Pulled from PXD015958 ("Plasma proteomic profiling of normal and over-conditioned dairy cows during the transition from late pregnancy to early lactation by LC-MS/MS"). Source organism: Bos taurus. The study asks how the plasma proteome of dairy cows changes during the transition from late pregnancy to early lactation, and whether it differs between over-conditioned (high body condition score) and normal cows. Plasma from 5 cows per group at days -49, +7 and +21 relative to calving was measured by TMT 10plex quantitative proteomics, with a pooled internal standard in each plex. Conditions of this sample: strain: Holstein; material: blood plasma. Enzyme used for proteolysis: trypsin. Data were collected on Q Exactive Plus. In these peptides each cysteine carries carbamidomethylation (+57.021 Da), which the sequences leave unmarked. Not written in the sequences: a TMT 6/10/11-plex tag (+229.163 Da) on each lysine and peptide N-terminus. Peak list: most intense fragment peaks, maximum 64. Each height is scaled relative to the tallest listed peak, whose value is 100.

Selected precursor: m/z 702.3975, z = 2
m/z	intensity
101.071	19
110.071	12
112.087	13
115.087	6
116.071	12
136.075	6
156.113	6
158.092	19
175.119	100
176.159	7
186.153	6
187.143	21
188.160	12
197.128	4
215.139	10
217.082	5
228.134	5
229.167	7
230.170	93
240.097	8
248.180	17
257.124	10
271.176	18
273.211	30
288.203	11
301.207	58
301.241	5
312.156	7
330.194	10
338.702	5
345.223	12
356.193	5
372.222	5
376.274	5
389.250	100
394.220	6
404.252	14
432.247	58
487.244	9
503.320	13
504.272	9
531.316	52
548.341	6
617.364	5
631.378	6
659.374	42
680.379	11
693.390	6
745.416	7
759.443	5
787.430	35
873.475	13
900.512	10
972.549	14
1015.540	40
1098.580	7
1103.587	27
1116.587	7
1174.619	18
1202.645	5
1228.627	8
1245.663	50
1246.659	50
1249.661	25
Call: AMVQQLDTLR - 99%
PTMs: only the fixed ones
Monoisotopic mass: 1402.7805 Da
Mass error: -0.1 ppm
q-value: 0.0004
Order taken from the database: none
Assignments:
101.071	19	imm Q
110.071	12	unknown
112.087	13	imm R-NH3
115.087	6	unknown
116.071	12	unknown
136.075	6	unknown
156.113	6	unknown
158.092	19	y1-NH3
175.119	100	y1
176.159	7	unknown
186.153	6	unknown
187.143	21	int TL-CO
188.160	12	unknown
197.128	4	int TL-H2O
215.139	10	int TL
217.082	5	int DT
228.134	5	int VQ
229.167	7	unknown
230.170	93	whole tag
240.097	8	unknown
248.180	17	unknown
257.124	10	int QQ
271.176	18	y2-NH3
273.211	30	a1
288.203	11	y2
301.207	58	b1
301.241	5	unknown
312.156	7	unknown
330.194	10	unknown
338.702	5	unknown
345.223	12	unknown
356.193	5	int VQQ
372.222	5	y3-NH3
376.274	5	unknown
389.250	100	y3
394.220	6	unknown
404.252	14	a2
432.247	58	b2
487.244	9	y4-NH3
503.320	13	a3
504.272	9	y4
531.316	52	b3
548.341	6	unknown
617.364	5	y5
631.378	6	a4
659.374	42	b4
680.379	11	unknown
693.390	6	precursor-H2O++
745.416	7	y6
759.443	5	unknown
787.430	35	b5
873.475	13	y7
900.512	10	b6
972.549	14	y8
1015.540	40	b7
1098.580	7	b8-H2O
1103.587	27	y9
1116.587	7	b8
1174.619	18	unknown
1202.645	5	unknown
1228.627	8	unknown
1245.663	50	unknown
1246.659	50	unknown
1249.661	25	unknown